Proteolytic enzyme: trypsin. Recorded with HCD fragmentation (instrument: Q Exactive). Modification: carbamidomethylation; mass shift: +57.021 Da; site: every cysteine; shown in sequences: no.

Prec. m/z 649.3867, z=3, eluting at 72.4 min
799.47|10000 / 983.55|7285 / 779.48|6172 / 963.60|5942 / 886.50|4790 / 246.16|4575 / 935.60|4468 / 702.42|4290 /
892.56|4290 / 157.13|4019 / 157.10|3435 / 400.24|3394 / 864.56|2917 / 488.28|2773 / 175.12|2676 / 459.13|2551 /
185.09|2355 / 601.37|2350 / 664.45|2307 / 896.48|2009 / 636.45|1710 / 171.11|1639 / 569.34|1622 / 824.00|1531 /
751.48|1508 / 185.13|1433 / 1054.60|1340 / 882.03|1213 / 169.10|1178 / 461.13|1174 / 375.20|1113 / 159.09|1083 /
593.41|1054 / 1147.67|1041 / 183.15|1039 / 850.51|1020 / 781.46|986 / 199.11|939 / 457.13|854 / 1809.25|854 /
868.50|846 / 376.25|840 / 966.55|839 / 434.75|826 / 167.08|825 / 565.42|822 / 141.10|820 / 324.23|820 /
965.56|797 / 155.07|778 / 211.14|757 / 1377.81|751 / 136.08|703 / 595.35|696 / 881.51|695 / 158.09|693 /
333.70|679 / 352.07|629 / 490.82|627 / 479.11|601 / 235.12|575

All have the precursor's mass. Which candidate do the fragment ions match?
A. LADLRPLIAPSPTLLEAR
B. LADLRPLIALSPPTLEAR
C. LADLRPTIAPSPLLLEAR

Choose A, LADLRPLIAPSPTLLEAR.

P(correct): 0.99
Fragment matches: 799.47 [y7]; 983.55 [y9]; 779.48 [b7]; 963.60 [b9]; 886.50 [y8]; 246.16 [y2]; 935.60 [a9]; 702.42 [y6]; 892.56 [b8]; 157.13 [a2]; 157.10 [int. PS-28]; 400.24 [y7^2]; 864.56 [a8]; 488.28 [y4]; 175.12 [y1]; 185.09 [int. PS]; 601.37 [y5]; 171.11 [int. PT-28]; 569.34 [b5]; 824.00 [y15^2]; 751.48 [a7]; 185.13 [b2]; 1054.60 [y10]; 169.10 [int. AP]; 375.20 [y3]; 183.15 [int. PL-28]; 781.46 [y7-18]; 199.11 [int. PT]; 434.75 [y8-18^2]; 167.08 [int. PS-18]; 141.10 [int. AP-28]; 324.23 [int. PLI]; 211.14 [int. PL]; 1377.81 [y13]; 881.51 [y16^2]; 158.09 [y1-17]; 333.70 [b6^2]